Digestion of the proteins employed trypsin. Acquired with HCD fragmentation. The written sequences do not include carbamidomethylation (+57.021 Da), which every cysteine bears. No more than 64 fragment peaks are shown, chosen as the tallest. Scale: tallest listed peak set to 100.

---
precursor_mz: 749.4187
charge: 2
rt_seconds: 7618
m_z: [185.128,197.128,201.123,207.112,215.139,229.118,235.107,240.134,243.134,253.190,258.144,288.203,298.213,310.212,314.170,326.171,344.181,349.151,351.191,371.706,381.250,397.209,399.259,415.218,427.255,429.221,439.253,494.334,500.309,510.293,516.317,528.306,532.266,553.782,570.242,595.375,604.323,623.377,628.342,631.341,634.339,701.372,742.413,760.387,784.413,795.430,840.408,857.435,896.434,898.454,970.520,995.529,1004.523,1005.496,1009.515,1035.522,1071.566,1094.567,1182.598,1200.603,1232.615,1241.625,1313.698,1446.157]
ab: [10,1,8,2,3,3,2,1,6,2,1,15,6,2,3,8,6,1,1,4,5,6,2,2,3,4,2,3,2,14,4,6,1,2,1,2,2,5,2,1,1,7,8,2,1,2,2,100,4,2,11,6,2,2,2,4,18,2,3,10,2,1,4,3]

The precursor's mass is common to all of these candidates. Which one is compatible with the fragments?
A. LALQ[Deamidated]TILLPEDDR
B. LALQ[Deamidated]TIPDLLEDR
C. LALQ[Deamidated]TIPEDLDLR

Best fit: C
Matched b and y ions by option: 10 for A, 12 for B and 14 for C.

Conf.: confident, 99%
Fragment assignments: y2 = 288.20, y4 = 516.32, y5 = 631.34, y6 = 760.39, y7 = 857.44, y7^2 = 429.22, y8 = 970.52, y9 = 1071.57, y10 = 1200.60, y11 = 1313.70, b2 = 185.13, b3 = 298.21, b4 = 427.26, b5 = 528.31, y7-17 = 840.41, y10-18 = 1182.60, b5-18 = 510.29, b6-18 = 623.38, a4 = 399.26, a5 = 500.31, internal TI-18 = 197.13, internal DL-28 = 201.12, internal TI = 215.14, internal DL = 229.12, internal LQ[Deamidated] = 243.13, internal ALQ[Deamidated] = 314.17, internal LQ[Deamidated]T-18 = 326.17, internal LQ[Deamidated]T = 344.18, internal ALQ[Deamidated]T = 415.22, internal PEDLD = 570.24